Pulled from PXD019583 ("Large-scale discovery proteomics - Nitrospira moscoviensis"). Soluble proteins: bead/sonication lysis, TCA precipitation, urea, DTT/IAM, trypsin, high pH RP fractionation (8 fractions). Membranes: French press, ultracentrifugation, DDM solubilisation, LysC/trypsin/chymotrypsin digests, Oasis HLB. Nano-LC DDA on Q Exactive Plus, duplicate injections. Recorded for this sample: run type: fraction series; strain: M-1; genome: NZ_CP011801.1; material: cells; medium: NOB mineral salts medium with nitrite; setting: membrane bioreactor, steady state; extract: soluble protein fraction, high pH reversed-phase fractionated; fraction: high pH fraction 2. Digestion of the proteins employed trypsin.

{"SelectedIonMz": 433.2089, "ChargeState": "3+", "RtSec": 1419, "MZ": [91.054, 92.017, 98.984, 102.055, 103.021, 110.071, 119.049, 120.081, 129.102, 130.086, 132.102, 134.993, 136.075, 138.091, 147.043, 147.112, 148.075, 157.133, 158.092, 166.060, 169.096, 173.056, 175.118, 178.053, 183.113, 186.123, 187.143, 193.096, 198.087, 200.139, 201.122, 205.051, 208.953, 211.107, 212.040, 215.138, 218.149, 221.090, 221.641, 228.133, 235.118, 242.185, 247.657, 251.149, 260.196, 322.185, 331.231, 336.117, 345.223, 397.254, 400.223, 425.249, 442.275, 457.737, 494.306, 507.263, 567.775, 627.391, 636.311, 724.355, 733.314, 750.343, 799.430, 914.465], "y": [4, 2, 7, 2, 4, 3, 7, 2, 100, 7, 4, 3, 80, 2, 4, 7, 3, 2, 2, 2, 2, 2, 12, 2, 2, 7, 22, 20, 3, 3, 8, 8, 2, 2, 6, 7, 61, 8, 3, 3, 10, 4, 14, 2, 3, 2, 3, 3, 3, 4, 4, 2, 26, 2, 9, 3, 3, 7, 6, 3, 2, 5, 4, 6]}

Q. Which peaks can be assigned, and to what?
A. 175.118: y1+ +R; 345.223: y3+ +AV; 442.275: y4+ +P; 221.641: y4++; 627.391: y6+ +GK; 400.223: y8++ +GD; 914.465: y9+ +D; 457.737: y9++; 567.775: y11++ +GY; 221.090: b2+ +YG; 158.092: y1-NH3+; 425.249: y4-NH3+; 193.096: a2+; 336.117: int(GYD); 136.075: immonium Y

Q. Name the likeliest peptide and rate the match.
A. YGYDGDGKPAVR, probability 0.99

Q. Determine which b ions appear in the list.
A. b2.

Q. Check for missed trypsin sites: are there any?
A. None were missed.

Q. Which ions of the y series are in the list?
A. y1, y3, y4, y6, y8, y9 and y11.

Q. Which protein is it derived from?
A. Teneurin NHL domain-containing protein (NITMOv2_3618, A0A0K2GGC8), residues 293 to 304.